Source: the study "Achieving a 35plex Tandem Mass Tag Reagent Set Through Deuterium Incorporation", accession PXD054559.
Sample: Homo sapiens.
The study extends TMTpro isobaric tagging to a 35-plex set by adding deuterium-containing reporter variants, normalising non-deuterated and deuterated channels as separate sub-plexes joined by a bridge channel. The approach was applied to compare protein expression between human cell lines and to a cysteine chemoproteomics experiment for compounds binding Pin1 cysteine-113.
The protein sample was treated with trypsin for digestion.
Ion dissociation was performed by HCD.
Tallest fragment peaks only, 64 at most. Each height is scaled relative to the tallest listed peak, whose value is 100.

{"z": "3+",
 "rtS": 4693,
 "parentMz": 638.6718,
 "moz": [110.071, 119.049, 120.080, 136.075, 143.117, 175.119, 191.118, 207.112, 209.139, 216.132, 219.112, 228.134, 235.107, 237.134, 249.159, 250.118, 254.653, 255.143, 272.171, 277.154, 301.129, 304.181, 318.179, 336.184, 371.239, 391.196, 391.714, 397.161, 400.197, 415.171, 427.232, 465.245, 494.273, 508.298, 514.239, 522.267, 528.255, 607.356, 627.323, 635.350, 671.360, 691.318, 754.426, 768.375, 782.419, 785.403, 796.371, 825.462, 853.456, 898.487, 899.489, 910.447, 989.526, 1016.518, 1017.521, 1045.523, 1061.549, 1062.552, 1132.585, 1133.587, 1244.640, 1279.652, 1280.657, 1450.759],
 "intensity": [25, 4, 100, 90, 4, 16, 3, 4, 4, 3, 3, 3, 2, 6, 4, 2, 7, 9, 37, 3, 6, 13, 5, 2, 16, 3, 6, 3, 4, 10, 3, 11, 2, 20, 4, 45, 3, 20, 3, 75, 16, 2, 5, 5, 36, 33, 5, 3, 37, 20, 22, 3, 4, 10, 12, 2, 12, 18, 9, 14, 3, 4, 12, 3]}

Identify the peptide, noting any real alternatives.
{"(+304.21)-C(+57.02)GIFAYLNYHVPR": "99%"}

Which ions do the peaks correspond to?
y(1)	175.119
y(2)	272.171
y(3)	371.239
y(4)	508.298
y(4)^2	254.653
y(5)	671.360
y(5)^2	336.184
y(6)	785.403
y(7)	898.487
y(8)	1061.549
y(9)	1132.585
y(10)	1279.652
b(1)	465.245
b(2)	522.267
b(3)	635.350
b(4)	782.419
b(5)	853.456
b(6)	1016.518
y(2)-NH3	255.143
y(6)-NH3	768.375
a(2)	494.273
a(3)	607.356
a(4)	754.426
a(5)	825.462
int. FA-CO	191.118
int. AY-CO	207.112
int. HV-CO	209.139
int. FA	219.112
int. LN	228.134
int. AY	235.107
int. HV	237.134
int. YL-CO	249.159
int. YL	277.154
int. YH	301.129
int. GIF	318.179
int. YLN	391.196
int. YHV	400.197
int. NYH	415.171
int. NYHV	514.239
int. LNYH	528.255
H immonium	110.071
F immonium	120.080
Y immonium	136.075
y(7) 13C	899.489
b(6) 13C	1017.521

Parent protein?
Glutamine--fructose-6-phosphate aminotransferase [isomerizing] 1 (GFPT1, Q06210), residues 2 to 14.

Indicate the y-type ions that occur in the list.
y1, y2, y3, y4, y5, y6, y7, y8, y9 and y10.